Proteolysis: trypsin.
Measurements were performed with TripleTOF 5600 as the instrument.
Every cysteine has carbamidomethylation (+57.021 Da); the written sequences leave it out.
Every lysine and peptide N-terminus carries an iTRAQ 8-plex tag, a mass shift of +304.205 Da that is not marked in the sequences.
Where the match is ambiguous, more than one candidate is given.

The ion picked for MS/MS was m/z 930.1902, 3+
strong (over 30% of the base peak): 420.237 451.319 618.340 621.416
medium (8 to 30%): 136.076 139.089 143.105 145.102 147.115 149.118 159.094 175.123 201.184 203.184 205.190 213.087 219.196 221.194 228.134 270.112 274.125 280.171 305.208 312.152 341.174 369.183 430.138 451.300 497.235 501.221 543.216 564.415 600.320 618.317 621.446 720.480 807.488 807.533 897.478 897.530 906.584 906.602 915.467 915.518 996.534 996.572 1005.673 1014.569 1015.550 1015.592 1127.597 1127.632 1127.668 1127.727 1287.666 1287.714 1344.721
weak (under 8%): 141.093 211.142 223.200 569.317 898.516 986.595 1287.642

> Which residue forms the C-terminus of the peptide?
K = lysine.

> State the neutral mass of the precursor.
Multiplying (m/z − 1.00728) by 3 gives a neutral mass of 2787.549 Da.

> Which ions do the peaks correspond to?
451.319	y(1)
621.416	y(3)
720.480	y(4)
807.533	y(5)
906.584	y(6)
1005.673	y(7)
420.237	b(1)
618.340	b(3)
915.518	b(6)
1014.569	b(7)
1127.668	b(8)
1287.714	b(9)
1344.721	b(10)
1127.632	y(19)-H2O++
600.320	b(3)-H2O
996.572	b(7)-H2O
211.142	internal PL
213.087	internal PD
228.134	internal VQ
274.125	internal LC
430.138	internal CGPD

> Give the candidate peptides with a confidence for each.
- DPTPLSVLCGPDVQVVSVGIK: almost certain

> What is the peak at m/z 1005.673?
At m/z 1005.673 the ion is y(7), which denotes the last 7 residues (VVSVGIK), charge 1+.

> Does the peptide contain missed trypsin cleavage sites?
No.

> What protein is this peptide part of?
VWFA domain-containing protein (COL6A1, A0ABI8AFY4), residues 737 to 757.

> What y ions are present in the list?
y1, y3, y4, y5, y6 and y7.